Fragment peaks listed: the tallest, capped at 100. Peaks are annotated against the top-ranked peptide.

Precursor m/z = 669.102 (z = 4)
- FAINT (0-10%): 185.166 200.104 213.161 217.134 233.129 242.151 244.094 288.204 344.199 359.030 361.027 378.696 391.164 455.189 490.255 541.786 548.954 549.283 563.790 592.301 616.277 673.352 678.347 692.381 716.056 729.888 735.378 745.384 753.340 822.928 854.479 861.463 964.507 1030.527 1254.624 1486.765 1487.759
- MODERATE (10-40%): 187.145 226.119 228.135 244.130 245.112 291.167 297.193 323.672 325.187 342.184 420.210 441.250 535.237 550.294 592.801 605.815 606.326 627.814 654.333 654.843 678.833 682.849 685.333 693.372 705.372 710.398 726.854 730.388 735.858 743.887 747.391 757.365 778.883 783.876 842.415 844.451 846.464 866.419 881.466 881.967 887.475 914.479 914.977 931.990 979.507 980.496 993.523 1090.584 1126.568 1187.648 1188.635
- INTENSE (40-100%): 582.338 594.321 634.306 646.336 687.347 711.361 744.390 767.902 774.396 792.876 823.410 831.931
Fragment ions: 291.167 y3; 420.210 y4; 535.237 y5; 634.306 y6; 747.391 y7; 846.464 y8; 993.523 y9; 1090.584 y10; 1187.648 y11; 594.321 y11^2+; 541.786 b10^2+; 605.815 b11^2+; 687.347 b12^2+; 1486.765 b13; 743.887 b13^2+; 914.479 b16^2+; 678.347 b12-18^2+; 678.833 b12-17^2+; 735.378 b13-17^2+; 831.931 b15-18^2+; 187.145 a2; 226.119 PGA internal; 342.184 PPF internal; 344.199 PFV internal; 441.250 PPFV internal; 455.189 PGAND internal; 744.390 b13^2+ 13C; 914.977 b16^2+ 13C; 1487.759 b13 13C
ID: TLRKEPGANDQYLPPFVIVDESGK (near certain)
Molecular formula: C120H189N31O38; Monoisotopic mass: 2672.3810 Da; Share of listed intensity explained: 34%; Source protein: 2,3-bisphosphoglycerate-independent phosphoglycerate mutase 1 (PGM1, O04499); Precursor neutral mass: 2672.379 Da; Stretches of unproven order: T1-D10, S22-K24

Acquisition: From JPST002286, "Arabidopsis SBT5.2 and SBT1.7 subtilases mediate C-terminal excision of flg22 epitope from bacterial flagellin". Recorded for this sample: organism: Arabidopsis thaliana; strain: Columbia; material: submerged culture medium; genotype: wild type; medium: B5 liquid medium with 1% sucrose; extract: Lys-C/trypsin digest. Digestion protease: trypsin. How were the spectra acquired? On Q Exactive, using HCD.